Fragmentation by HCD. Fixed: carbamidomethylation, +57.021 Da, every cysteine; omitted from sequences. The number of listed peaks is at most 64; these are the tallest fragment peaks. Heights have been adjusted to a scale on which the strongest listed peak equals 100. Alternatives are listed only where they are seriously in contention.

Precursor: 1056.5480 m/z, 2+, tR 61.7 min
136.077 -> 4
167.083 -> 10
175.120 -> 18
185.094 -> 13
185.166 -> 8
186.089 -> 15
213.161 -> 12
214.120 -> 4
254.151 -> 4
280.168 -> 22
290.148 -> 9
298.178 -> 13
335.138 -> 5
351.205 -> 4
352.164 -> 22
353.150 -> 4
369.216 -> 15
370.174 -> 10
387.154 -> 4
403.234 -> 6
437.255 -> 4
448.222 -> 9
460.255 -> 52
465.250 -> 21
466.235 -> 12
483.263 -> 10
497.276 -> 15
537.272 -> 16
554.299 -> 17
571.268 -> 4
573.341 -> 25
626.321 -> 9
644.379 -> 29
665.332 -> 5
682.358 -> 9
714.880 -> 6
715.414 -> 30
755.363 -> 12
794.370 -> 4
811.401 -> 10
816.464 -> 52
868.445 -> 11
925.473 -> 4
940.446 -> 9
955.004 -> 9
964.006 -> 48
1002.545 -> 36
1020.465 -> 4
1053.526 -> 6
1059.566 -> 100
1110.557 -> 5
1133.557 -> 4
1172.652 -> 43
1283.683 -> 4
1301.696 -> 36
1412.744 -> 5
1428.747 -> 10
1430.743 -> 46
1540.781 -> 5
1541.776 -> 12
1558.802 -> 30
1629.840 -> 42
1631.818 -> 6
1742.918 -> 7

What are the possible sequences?
ANPSLAQEELGWTAALGLDR
Estimated probability: 99%

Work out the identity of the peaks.
| m/z | ion |
|---|---|
| 167.083 | internal PS-H2O |
| 175.120 | y1 |
| 185.094 | internal PS |
| 186.089 | b2 |
| 280.168 | internal PSL-H2O |
| 290.148 | y2 |
| 298.178 | internal PSL |
| 352.164 | b4-H2O |
| 353.150 | b4-NH3 |
| 369.216 | internal PSLA |
| 370.174 | b4 |
| 387.154 | internal QEE |
| 403.234 | y3 |
| 460.255 | y4 |
| 465.250 | b5-H2O |
| 466.235 | b5-NH3 |
| 483.263 | b5 |
| 497.276 | internal PSLAQ |
| 537.272 | b6-NH3 |
| 554.299 | b6 |
| 573.341 | y5 |
| 626.321 | internal PSLAQE |
| 644.379 | y6 |
| 665.332 | b7-NH3 |
| 682.358 | b7 |
| 715.414 | y7 |
| 794.370 | b8-NH3 |
| 811.401 | b8 |
| 816.464 | y8 |
| 940.446 | b9 |
| 955.004 | y18-H2O 2+ |
| 964.006 | y18 2+ |
| 1002.545 | y9 |
| 1053.526 | b10 |
| 1059.566 | y10 |
| 1110.557 | b11 |
| 1172.652 | y11 |
| 1283.683 | y12-H2O |
| 1301.696 | y12 |
| 1430.743 | y13 |
| 1540.781 | y14-H2O |
| 1541.776 | y14-NH3 |
| 1558.802 | y14 |
| 1629.840 | y15 |
| 1742.918 | y16 |

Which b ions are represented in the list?
b2, b4, b5, b6, b7, b8, b9, b10 and b11.

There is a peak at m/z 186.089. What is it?
That peak, m/z 186.089, is b2: the first 2 residues (AN), charge 1+.